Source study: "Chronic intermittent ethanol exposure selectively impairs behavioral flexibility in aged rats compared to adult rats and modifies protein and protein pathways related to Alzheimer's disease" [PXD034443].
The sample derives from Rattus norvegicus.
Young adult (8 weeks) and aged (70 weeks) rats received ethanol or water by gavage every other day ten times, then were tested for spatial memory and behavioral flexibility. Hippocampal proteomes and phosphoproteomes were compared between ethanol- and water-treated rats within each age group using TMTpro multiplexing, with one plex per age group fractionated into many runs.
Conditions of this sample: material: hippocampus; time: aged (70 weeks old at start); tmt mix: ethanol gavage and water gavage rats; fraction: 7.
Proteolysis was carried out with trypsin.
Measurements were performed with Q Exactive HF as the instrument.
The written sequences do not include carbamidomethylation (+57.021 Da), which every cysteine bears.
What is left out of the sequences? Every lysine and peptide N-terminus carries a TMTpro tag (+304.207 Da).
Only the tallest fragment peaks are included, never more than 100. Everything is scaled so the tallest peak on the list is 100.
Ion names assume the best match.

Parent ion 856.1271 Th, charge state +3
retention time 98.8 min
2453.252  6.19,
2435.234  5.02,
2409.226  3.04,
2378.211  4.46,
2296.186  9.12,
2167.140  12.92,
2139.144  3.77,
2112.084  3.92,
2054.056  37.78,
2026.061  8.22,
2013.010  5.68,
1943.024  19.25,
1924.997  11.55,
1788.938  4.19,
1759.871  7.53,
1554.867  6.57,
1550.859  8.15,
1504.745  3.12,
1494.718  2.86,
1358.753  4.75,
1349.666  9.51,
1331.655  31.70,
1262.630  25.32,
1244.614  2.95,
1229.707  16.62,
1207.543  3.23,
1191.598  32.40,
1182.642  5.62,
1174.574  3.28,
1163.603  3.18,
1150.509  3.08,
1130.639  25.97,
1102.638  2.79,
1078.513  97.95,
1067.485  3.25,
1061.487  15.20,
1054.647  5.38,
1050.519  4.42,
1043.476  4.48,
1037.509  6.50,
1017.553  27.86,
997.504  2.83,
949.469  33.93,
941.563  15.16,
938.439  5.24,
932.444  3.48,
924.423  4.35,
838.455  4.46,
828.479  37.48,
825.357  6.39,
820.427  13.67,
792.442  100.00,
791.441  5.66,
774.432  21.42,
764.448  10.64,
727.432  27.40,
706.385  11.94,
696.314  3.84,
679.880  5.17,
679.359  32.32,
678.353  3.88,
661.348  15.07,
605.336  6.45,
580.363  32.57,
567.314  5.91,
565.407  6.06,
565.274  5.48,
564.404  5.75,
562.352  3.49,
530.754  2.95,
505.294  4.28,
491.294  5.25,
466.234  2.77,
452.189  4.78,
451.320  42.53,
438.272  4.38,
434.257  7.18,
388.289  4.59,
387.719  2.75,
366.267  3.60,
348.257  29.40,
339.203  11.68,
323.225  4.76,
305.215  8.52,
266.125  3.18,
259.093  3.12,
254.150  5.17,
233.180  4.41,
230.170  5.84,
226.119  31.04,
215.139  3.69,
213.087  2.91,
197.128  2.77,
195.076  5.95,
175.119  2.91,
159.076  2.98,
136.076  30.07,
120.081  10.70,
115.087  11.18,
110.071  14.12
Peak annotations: y1+ 451.320, y2+ 580.363, y3+ 727.432, y4+ 828.479, y5+ 941.563, y6+ 1054.647, b1+ 491.294, b2+ 605.336, b3+ 706.385, b4+ 820.427, b5+ 949.469, b6+ 1078.513, b7+ 1191.598, b8+ 1262.630, b9+ 1349.666, y2-H2O+ 562.352, y9-NH3+ 1358.753, y9-NH3++ 679.880, b5-NH3+ 932.444, b6-NH3+ 1061.487, b7-NH3+ 1174.574, b8-H2O+ 1244.614, b9-H2O+ 1331.655, b10-H2O+ 1494.718, a6+ 1050.519, a7+ 1163.603, internal-AS 159.076, internal-IT-H2O 197.128, internal-IT 215.139, internal-EE 259.093, F immonium 120.081, Y immonium 136.076, cleaved tag 305.215
Likeliest peptide: WNTNEEIASYLITFEK 0.99
PTMs: only the fixed ones; Monoisotopic mass: 2565.3612 Da; Intensity explained: 45%; Cleavages seen: 15 of 15; Species: Rattus norvegicus; Order not shown by the fragments: none